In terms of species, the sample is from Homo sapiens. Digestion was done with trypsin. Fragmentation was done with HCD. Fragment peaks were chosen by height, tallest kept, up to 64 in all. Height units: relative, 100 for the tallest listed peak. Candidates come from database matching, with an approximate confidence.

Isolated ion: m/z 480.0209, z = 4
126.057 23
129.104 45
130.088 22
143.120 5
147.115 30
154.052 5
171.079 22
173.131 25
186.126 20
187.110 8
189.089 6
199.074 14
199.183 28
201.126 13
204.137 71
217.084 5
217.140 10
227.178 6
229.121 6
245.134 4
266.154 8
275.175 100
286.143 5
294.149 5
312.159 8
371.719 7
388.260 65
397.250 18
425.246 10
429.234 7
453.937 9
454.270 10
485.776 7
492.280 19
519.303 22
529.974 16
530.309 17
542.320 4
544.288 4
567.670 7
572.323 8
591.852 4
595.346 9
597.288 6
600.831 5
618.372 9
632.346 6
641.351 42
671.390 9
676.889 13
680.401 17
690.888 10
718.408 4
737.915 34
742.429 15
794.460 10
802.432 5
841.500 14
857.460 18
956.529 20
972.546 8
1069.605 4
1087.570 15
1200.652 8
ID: ESLIDGIKRATDVMIAGK [very strong]
Elemental formula: C82H145N23O27S
Calculated mass: 1916.0401 Da
Precursor error: +7.5 ppm
Share of listed intensity explained: 74%
Cleavages seen: 12 of 17
From protein: Adenosylhomocysteinase (AHCY, P23526)
Location: 197-214
Neutral mass: 1916.054 Da
Residues whose order the peaks leave open: E1-S2, G6-I7, K8-A10, T11-D12
Peak assignments:
126.057 23 none
129.104 45 y1-H2O
130.088 22 y1-NH3
143.120 5 none
147.115 30 y1
154.052 5 none
171.079 22 none
173.131 25 int. SL-CO
186.126 20 y2-H2O
187.110 8 y2-NH3
189.089 6 a2
199.074 14 b2-H2O
199.183 28 int. LI-CO
201.126 13 int. SL
204.137 71 y2
217.084 5 b2
217.140 10 int. MI-CO
227.178 6 int. LI
229.121 6 int. ID
245.134 4 int. MI
266.154 8 none
275.175 100 y3
286.143 5 int. IDG
294.149 5 none
312.159 8 b3-H2O
371.719 7 none
388.260 65 y4
397.250 18 none
425.246 10 b4-H2O
429.234 7 none
453.937 9 y13(3+)
454.270 10 y13(3+)+i
485.776 7 none
492.280 19 y14(3+)
519.303 22 y5
529.974 16 y15(3+)
530.309 17 y15(3+)+i
542.320 4 b10(2+)
544.288 4 none
567.670 7 y16(3+)
572.323 8 none
591.852 4 none
595.346 9 y11(2+)
597.288 6 none
600.831 5 none
618.372 9 y6
632.346 6 none
641.351 42 b12-H2O(2+)
671.390 9 y13-H2O(2+)
676.889 13 none
680.401 17 y13(2+)
690.888 10 b13-H2O(2+)
718.408 4 none
737.915 34 y14(2+)
742.429 15 none
794.460 10 y15(2+)
802.432 5 none
841.500 14 none
857.460 18 none
956.529 20 none
972.546 8 none
1069.605 4 none
1087.570 15 none
1200.652 8 none